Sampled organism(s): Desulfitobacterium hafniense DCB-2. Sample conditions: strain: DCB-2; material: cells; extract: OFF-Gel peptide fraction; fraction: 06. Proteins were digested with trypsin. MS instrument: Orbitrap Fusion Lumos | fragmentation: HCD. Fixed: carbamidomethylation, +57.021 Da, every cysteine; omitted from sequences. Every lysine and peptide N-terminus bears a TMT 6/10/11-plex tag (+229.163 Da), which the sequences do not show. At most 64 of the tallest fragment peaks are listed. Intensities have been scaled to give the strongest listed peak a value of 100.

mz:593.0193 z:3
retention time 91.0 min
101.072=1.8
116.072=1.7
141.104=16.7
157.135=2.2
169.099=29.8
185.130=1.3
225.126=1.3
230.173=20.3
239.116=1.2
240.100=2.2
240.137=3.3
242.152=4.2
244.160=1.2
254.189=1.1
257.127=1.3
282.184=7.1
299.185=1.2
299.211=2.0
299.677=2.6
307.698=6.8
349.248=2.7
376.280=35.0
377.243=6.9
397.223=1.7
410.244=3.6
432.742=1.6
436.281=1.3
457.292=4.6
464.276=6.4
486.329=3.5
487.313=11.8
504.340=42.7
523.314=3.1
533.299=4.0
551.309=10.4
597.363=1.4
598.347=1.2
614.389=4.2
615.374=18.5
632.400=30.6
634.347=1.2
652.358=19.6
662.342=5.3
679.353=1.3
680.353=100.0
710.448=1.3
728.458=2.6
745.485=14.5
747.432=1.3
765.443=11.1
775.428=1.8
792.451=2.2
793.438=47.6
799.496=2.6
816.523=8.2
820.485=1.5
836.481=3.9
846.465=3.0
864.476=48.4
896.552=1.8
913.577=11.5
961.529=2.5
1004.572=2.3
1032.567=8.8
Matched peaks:
376.28: y1 +K
504.34: y2 +Q
632.40: y3 +Q
745.49: y4 +L
816.52: y5 +A
913.58: y6 +P
457.29: y6^2+
377.24: b1 +F
464.28: b2 +S
551.31: b3 +S
680.35: b4 +E
793.44: b5 +I
864.48: b6 +A
961.53: b7 +P
1032.57: b8 +A
486.33: y2-H2O
487.31: y2-NH3
244.16: y2-NH3^2+
614.39: y3-H2O
615.37: y3-NH3
728.46: y4-NH3
799.50: y5-NH3
896.55: y6-NH3
533.30: b3-H2O
662.34: b4-H2O
775.43: b5-H2O
846.47: b6-H2O
349.25: a1
436.28: a2
523.31: a3
652.36: a4
765.44: a5
836.48: a6
1004.57: a8
141.10: internal-AP-CO
157.14: internal-IA-CO
169.10: internal-AP
185.13: internal-IA
240.14: internal-APA
242.15: internal-LQ
257.13: internal-QQ
282.18: internal-IAP
410.24: internal-PALQ
101.07: immonium Q
230.17: cleaved tag
Top candidate: FSSEIAPALQQK, 0.99
Molecular formula: C75[13C]8H135N17[15N]2O23
Precursor mass error: +9.7 ppm
Protein's organism: Desulfitobacterium hafniense
Measured neutral mass: 1776.036 Da
Order not fixed by the main ion series: none